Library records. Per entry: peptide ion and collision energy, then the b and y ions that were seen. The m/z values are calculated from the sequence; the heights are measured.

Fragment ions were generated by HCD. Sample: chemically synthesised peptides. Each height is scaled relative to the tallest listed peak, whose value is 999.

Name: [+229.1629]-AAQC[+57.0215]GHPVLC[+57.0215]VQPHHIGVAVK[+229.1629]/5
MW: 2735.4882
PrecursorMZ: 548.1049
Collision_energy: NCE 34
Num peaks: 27
238.176 40 y(2)^2
372.244 20 b(2)
376.276 999 y(1)
427.711 250 b(6)^2
475.344 420 y(2)
476.237 30 b(7)^2
476.811 40 y(7)^2
500.303 20 b(3)
525.771 230 b(8)^2
546.381 350 y(3)
582.313 350 b(9)^2
593.867 70 y(9)^2
595.634 100 b(14)^3
641.321 260 b(15)^3
660.334 20 b(4)
662.329 300 b(10)^2
679.015 80 b(16)^3
698.023 300 b(17)^3
702.471 110 y(5)
711.863 130 b(11)^2
717.355 120 b(5)
731.045 130 b(18)^3
754.724 50 b(19)^3
775.892 220 b(12)^2
815.555 20 y(6)
854.414 160 b(6)
892.948 110 b(14)^2

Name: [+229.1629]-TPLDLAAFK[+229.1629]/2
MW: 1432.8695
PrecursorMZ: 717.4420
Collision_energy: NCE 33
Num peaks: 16
331.218 969 b(1)
376.276 260 y(1)
523.344 290 y(2)
541.355 80 b(3)
552.337 80 y(8)^2
594.381 320 y(3)
656.382 639 b(4)
665.418 300 y(4)
769.466 130 b(5)
778.502 569 y(5)
840.503 160 b(6)
893.529 150 y(6)
911.540 140 b(7)
1006.613 60 y(7)
1058.608 80 b(8)
1103.666 999 y(8)

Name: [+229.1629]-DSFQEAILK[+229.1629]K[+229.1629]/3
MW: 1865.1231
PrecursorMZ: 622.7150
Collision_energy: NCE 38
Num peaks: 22
345.197 859 b(1)
367.270 200 y(2)^2
376.276 999 y(1)
423.812 430 y(3)^2
432.229 440 b(2)
480.355 390 y(4)^2
515.873 859 y(5)^2
579.298 549 b(3)
580.394 240 y(6)^2
644.424 260 y(7)^2
707.356 509 b(4)
717.958 240 y(8)^2
733.534 370 y(2)
745.935 420 b(9)^2
761.474 659 y(9)^2
836.399 659 b(5)
907.436 649 b(6)
959.702 160 y(4)
1020.520 310 b(7)
1030.739 110 y(5)
1133.604 150 b(8)
1159.781 80 y(6)

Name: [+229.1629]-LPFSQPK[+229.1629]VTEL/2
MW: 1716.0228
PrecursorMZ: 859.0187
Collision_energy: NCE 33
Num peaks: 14
343.254 999 b(1)
440.307 18 b(2)
587.375 35 b(3)
628.892 88 b(7)^2
674.407 35 b(4)
678.426 123 b(8)^2
687.895 105 y(10)^2
728.950 70 b(9)^2
793.471 140 b(10)^2
802.466 175 b(5)
915.571 193 y(6)
1043.630 18 y(7)
1130.662 35 y(8)
1374.783 228 y(10)

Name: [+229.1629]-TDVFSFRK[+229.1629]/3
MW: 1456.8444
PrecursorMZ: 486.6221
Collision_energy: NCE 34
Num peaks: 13
266.692 20 y(2)^2
331.218 40 b(1)
340.226 50 y(3)^2
376.276 210 y(1)
383.742 20 y(4)^2
446.245 589 b(2)
457.276 40 y(5)^2
506.811 999 y(6)^2
541.795 80 b(7)^2
545.313 280 b(3)
564.324 60 y(7)^2
692.382 80 b(4)
779.414 50 b(5)

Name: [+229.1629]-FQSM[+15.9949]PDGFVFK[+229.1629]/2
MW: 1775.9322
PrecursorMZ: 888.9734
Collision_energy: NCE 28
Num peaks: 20
376.276 639 y(1)
377.239 440 b(1)
505.297 460 b(2)
519.795 20 y(7)^2
523.344 500 y(2)
592.329 300 b(3)
622.413 170 y(3)
739.365 400 b(4)
769.481 50 y(4)
826.502 999 y(5)
941.529 30 y(6)
951.444 300 b(6)
1008.466 20 b(7)
1038.582 480 y(7)
1155.534 50 b(8)
1185.618 20 y(8)
1254.603 50 b(9)
1272.650 40 y(9)
1400.708 20 y(10)
1401.671 50 b(10)

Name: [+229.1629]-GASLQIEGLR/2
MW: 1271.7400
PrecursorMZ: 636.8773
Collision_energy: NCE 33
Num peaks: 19
175.119 649 y(1)
287.192 140 b(1)
288.203 40 y(2)
345.224 999 y(3)
358.229 180 b(2)
445.261 190 b(3)
474.267 80 y(4)
493.785 30 y(9)^2
558.345 260 b(4)
587.351 70 y(5)
686.403 769 b(5)
715.410 70 y(6)
799.488 280 b(6)
828.494 60 y(7)
915.526 120 y(8)
928.530 480 b(7)
985.552 270 b(8)
986.563 210 y(9)
1098.636 170 b(9)

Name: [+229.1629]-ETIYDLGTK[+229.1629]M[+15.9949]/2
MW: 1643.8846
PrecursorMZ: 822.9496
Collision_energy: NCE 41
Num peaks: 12
359.213 509 b(1)
460.260 689 b(2)
523.311 10 y(2)
573.345 460 b(3)
681.380 20 y(4)
736.408 180 b(4)
740.427 40 b(9)^2
794.464 30 y(5)
851.435 999 b(5)
964.519 160 b(6)
1021.540 130 b(7)
1122.588 70 b(8)